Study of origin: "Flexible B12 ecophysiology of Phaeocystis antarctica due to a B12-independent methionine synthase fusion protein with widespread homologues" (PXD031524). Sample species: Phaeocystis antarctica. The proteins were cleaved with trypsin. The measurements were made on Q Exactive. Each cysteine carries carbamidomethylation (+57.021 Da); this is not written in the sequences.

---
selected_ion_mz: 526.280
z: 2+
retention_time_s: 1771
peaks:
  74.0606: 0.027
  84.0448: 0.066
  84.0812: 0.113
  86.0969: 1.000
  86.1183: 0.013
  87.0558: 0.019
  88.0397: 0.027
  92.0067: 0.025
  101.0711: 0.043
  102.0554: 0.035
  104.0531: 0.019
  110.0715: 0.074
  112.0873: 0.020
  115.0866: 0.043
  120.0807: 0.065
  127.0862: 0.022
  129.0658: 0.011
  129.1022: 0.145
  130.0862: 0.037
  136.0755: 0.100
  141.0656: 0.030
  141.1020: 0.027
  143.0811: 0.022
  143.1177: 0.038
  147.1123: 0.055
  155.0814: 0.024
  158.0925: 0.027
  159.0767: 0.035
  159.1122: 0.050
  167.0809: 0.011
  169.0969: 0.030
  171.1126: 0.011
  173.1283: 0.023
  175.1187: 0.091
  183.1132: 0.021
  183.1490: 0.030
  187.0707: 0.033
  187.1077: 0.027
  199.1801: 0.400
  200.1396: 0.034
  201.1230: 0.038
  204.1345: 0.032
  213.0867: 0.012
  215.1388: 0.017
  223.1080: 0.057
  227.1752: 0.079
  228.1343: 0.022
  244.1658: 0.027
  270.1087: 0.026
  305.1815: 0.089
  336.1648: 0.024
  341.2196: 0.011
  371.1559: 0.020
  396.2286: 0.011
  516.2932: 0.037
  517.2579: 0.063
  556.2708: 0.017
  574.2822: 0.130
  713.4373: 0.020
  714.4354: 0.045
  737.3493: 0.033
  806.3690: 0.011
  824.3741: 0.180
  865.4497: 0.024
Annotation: 175.1187 [y1 +R] | 865.4497 [y9] | 187.1077 [b2 +SV] | 158.0925 [y1-NH3] | 169.0969 [b2-H2O] | 159.1122 [a2] | 74.0606 [imm T] | 112.0873 [imm R-NH3] | 136.0755 [imm Y]
Matches:
  SVAAGVGAYTR (low, 45%)